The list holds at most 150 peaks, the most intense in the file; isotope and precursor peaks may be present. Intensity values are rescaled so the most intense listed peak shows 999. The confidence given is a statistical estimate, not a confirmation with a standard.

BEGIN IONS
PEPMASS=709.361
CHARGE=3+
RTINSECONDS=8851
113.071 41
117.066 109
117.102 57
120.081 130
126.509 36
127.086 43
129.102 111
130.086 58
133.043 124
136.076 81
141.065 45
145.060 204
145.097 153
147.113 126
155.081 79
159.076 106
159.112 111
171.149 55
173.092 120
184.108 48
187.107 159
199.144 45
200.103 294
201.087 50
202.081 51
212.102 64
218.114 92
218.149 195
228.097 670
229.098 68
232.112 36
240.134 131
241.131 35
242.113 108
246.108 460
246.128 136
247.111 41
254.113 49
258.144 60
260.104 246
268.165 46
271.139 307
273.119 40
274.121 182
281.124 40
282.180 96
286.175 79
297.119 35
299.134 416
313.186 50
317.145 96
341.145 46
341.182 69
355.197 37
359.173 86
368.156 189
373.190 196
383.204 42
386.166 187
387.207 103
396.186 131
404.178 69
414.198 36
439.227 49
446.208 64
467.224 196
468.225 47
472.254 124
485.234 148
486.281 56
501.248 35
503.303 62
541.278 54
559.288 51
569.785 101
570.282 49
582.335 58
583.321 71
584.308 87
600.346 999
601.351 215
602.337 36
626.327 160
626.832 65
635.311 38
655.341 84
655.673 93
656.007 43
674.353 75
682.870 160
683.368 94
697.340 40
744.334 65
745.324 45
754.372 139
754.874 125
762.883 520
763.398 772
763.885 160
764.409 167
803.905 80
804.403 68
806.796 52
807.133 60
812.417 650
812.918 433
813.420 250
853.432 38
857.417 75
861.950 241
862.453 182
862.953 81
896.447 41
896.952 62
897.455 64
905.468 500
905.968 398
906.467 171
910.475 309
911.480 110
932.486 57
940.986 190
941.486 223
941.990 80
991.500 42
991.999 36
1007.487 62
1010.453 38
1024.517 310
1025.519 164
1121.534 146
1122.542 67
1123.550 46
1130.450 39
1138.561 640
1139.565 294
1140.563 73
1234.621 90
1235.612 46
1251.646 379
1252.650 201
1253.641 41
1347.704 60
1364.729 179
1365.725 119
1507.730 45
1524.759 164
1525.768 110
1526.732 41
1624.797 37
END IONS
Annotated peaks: {"147.113": "y1", "218.149": "y2", "600.346": "y5", "910.475": "y7", "1024.517": "y8", "1138.561": "y9", "569.785": "y9^2+", "1251.646": "y10", "626.327": "y10^2+", "1364.729": "y11", "682.870": "y11^2+", "1524.759": "y12", "762.883": "y12^2+", "812.417": "y13^2+", "861.950": "y14^2+", "905.468": "y15^2+", "940.986": "y16^2+", "145.060": "b2", "246.108": "b3", "317.145": "b4", "404.178": "b5", "1526.732": "b14", "129.102": "y1-H2O", "130.086": "y1-NH3", "582.335": "y5-H2O", "583.321": "y5-NH3", "1007.487": "y8-NH3", "1121.534": "y9-NH3", "1234.621": "y10-NH3", "1347.704": "y11-NH3", "674.353": "y11-NH3^2+", "1507.730": "y12-NH3", "754.372": "y12-NH3^2+", "803.905": "y13-NH3^2+", "853.432": "y14-NH3^2+", "896.952": "y15-NH3^2+", "228.097": "b3-H2O", "299.134": "b4-H2O", "386.166": "b5-H2O", "485.234": "b6-H2O", "584.308": "b7-H2O", "744.334": "b8-H2O", "857.417": "b9-H2O", "117.066": "a2", "218.114": "a3", "141.065": "internal-GT-H2O", "145.097": "internal-TA-CO", "155.081": "internal-TA-H2O", "159.076": "internal-GT", "159.112": "internal-SV-CO", "171.149": "internal-VV-CO", "173.092": "internal-TA", "187.107": "internal-SV", "199.144": "internal-VV", "201.087": "internal-EA", "232.112": "internal-VC(+57.02)-CO", "240.134": "internal-ASV-H2O", "246.128": "internal-C(+57.02)L-CO", "258.144": "internal-ASV", "260.104": "internal-VC(+57.02)", "268.165": "internal-SVV-H2O", "274.121": "internal-C(+57.02)L", "286.175": "internal-SVV", "359.173": "internal-VVC(+57.02)", "373.190": "internal-VC(+57.02)L", "383.204": "internal-PRE", "387.207": "internal-C(+57.02)LL", "446.208": "internal-SVVC(+57.02)", "472.254": "internal-VVC(+57.02)L", "501.248": "internal-C(+57.02)LLN", "120.081": "imm. F", "133.043": "imm. C(cam)", "136.076": "imm. Y", "247.111": "b3 isotope", "570.282": "y9^2+ isotope", "601.351": "y5 isotope", "626.832": "y10^2+ isotope", "683.368": "y11^2+ isotope", "754.874": "y12-NH3^2+ isotope", "804.403": "y13-NH3^2+ isotope", "812.918": "y13^2+ isotope", "813.420": "y13^2+ 2nd isotope", "862.453": "y14^2+ isotope", "862.953": "y14^2+ 2nd isotope", "897.455": "y15-NH3^2+ isotope", "905.968": "y15^2+ isotope", "906.467": "y15^2+ 2nd isotope", "911.480": "y7 isotope", "941.486": "y16^2+ isotope", "941.990": "y16^2+ 2nd isotope", "1025.519": "y8 isotope", "1122.542": "y9-NH3 isotope", "1123.550": "y9-NH3 2nd isotope", "1139.565": "y9 isotope", "1140.563": "y9 2nd isotope", "1252.650": "y10 isotope", "1365.725": "y11 isotope", "1525.768": "y12 isotope"}
Top candidate: SGTASVVC(+57.02)LLNNFYPREAK (99%)
Modified residues: carbamidomethylation on C8
Formula: C93H148N26O29S
Monoisotopic mass: 2125.0626 Da
Share of listed intensity explained: 78%
Bonds covered: 14 of 18
Precursor neutral mass: 2125.061 Da
Residues whose order the peaks leave open: S1-G2, F13-Y14, P15-E17

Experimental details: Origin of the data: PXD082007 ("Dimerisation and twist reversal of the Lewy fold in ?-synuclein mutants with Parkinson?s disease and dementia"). The sample comes from Homo sapiens. Sample conditions: material: brain; extract: sarkosyl-insoluble fraction; method: label-free LC-MS/MS, Q Exactive Plus. Protease: trypsin. Fragmented using HCD.